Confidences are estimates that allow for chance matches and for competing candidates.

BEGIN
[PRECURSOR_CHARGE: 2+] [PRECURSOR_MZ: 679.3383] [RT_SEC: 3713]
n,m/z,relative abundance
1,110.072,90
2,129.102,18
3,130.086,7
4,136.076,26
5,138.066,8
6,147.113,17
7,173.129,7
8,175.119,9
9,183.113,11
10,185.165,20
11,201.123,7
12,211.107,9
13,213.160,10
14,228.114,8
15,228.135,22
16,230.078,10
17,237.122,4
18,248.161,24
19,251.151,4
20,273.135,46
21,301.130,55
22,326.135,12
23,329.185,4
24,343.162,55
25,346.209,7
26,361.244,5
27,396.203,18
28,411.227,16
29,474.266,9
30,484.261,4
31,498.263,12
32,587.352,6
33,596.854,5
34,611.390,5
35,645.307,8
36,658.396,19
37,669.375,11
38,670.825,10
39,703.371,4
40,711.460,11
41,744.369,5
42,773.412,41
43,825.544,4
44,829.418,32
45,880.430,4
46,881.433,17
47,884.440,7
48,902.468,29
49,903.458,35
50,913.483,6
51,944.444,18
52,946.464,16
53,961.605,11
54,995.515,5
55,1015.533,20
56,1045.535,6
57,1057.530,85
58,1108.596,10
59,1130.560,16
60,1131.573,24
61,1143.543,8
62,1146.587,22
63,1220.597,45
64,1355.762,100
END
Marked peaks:
175.119	y1
829.418	y6
944.444	y7
1057.530	y8
1220.597	y9
301.130	b2
396.203	b3-H2O
273.135	a2
670.825	precursor-NH3++
110.072	imm(H)
136.076	imm(Y)
Peptide call: HYLDYINTYR (90%)
Calculated monoisotopic mass: 1356.6463 Da
Error: +11.6 ppm
Bond coverage: 5 of 9
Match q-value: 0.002
Precursor neutral mass: 1356.662 Da

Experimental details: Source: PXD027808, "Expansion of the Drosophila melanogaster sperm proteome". Sample species: Drosophila melanogaster. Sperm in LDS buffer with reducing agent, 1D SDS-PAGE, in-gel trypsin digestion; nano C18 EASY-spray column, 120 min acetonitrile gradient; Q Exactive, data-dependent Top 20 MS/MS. Sample conditions: strain: w1118; material: sperm from seminal vesicles; time: 7 days old; medium: cornmeal medium. Protease used: trypsin. Instrument = Q Exactive.